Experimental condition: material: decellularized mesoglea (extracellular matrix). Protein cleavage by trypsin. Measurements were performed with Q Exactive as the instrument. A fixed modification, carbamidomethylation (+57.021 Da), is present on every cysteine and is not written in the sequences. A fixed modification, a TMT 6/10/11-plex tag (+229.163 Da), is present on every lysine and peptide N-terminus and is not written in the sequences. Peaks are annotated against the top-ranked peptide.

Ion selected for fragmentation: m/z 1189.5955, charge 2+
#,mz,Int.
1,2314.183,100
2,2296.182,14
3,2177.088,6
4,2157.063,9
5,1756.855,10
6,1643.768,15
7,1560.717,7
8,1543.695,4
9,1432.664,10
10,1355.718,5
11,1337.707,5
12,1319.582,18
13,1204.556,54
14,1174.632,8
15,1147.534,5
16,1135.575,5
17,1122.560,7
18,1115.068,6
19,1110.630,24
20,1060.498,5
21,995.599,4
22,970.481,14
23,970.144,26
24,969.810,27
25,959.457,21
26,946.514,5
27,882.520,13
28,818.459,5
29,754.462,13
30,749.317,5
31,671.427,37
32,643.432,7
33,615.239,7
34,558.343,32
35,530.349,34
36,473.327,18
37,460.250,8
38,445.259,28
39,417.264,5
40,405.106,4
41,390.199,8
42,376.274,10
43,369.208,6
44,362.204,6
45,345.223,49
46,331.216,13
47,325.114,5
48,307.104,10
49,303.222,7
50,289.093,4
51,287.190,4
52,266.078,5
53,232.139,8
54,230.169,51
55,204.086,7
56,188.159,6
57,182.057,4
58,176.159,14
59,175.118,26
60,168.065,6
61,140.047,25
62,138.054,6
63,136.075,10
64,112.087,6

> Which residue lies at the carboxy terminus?
Arginine (R).

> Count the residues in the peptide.
The peptide is 19 residues long.

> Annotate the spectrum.
112.09 -> immonium R-NH3, 175.12 -> y1, 230.17 -> whole tag, 232.14 -> y2, 303.22 -> a1, 331.22 -> b1, 345.22 -> y3, 405.11 -> internal CED, 417.26 -> a2, 445.26 -> b2, 460.25 -> y4, 530.35 -> a3, 558.34 -> b3, 615.24 -> internal PICED, 643.43 -> a4, 671.43 -> b4, 749.32 -> y6, 754.46 -> b5-CH4SO, 818.46 -> b5, 882.52 -> b6-CH4SO, 946.51 -> b6, 959.46 -> y8, 995.60 -> b7-CH4SO, 1060.50 -> y9, 1110.63 -> b8-CH4SO, 1147.53 -> y10, 1174.63 -> b8, 1204.56 -> y11, 1319.58 -> y12, 1432.66 -> y13, 1543.70 -> y14-NH3, 1560.72 -> y14, 1643.77 -> y15-CH4SO, 1756.86 -> y16-CH4SO

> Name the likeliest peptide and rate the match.
TNILM[+15.9949]QLDGSTPICEDIGR
ID confidence: 99%

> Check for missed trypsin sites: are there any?
It has none.

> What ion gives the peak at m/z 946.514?
Identity of m/z 946.514: b6 - the first 6 residues (TNILMQ), charge 1+.

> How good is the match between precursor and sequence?
Using the theoretical m/z of 1189.5983, one obtains an error of -2.3 ppm.